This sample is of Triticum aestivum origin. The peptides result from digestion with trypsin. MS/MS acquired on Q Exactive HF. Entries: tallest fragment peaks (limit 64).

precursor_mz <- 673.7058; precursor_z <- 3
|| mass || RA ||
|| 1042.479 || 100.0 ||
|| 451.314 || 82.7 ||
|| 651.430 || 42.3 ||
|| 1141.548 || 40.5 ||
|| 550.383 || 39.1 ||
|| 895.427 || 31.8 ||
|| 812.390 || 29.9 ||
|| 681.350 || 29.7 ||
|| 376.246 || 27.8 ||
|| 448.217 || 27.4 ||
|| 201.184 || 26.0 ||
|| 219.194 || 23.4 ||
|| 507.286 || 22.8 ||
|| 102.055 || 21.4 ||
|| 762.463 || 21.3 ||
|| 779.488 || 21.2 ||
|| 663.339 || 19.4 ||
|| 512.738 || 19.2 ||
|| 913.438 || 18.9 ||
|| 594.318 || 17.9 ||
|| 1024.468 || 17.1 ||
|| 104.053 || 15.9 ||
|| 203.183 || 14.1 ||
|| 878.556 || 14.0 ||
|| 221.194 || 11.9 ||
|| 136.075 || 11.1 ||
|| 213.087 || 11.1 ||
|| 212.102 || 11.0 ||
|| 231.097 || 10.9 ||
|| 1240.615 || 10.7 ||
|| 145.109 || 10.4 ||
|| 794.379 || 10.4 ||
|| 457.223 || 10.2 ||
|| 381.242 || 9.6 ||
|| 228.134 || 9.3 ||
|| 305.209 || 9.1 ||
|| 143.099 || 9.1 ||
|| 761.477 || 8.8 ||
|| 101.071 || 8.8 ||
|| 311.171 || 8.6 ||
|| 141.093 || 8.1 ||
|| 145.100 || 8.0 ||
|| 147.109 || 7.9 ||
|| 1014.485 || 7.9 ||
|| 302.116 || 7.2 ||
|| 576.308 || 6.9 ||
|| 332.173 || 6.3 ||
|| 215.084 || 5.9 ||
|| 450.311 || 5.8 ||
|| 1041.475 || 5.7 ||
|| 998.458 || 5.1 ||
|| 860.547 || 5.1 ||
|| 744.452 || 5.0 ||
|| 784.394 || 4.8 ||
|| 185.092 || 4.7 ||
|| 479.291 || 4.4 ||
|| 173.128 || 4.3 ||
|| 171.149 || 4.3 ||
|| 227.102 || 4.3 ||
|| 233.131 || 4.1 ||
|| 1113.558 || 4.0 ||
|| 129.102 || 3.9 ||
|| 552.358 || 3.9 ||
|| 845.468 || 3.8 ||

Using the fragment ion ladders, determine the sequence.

With a charge of 3+, the precursor at m/z 673.7058 amounts to 2018.096 Da as a neutral molecule.

y ladder, starting at 19.018 for water plus a proton, read from the C-terminus:
y1 451.314: +432.296 = K(+304.21)
y2 550.383: +99.069 = V
y3 651.430: +101.047 = T
y4 779.488: +128.058 = Q
y5 878.556: +99.068 = V
Subtracting the last y ion from MH+: 1140.55 = an open gap

b ladder from the N-terminus, baseline proton = 1.007:
b1 376.246: +375.239 = A with the terminal +304.21
b2 507.286: +131.040 = M
b3 594.318: +87.032 = S
b4 681.350: +87.032 = S
b5 812.390: +131.040 = M
b6 913.438: +101.048 = T
b7 1042.479: +129.041 = E
b8 1141.548: +99.069 = V
b9 1240.615: +99.067 = V

matched_peptide = [+304.2054]-AMSSMTEVVQTVK[+304.2054]; calculated_mass = 2018.100 Da.

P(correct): 0.99
Annotation:
1042.479 → b7
451.314 → y1
651.430 → y3
1141.548 → b8
550.383 → y2
895.427 → b6-H2O
812.390 → b5
681.350 → b4
376.246 → b1
507.286 → b2
102.055 → E immonium
762.463 → y4-NH3
779.488 → y4
663.339 → b4-H2O
913.438 → b6
594.318 → b3
1024.468 → b7-H2O
104.053 → M immonium
878.556 → y5
213.087 → internal-TE-H2O
231.097 → internal-TE
1240.615 → b9
794.379 → b5-H2O
381.242 → y4-H2O²⁺
228.134 → internal-VQ
305.209 → intact tag
761.477 → y4-H2O
101.071 → Q immonium
1014.485 → a7
576.308 → b3-H2O
860.547 → y5-H2O
784.394 → a5
479.291 → a2
1113.558 → a8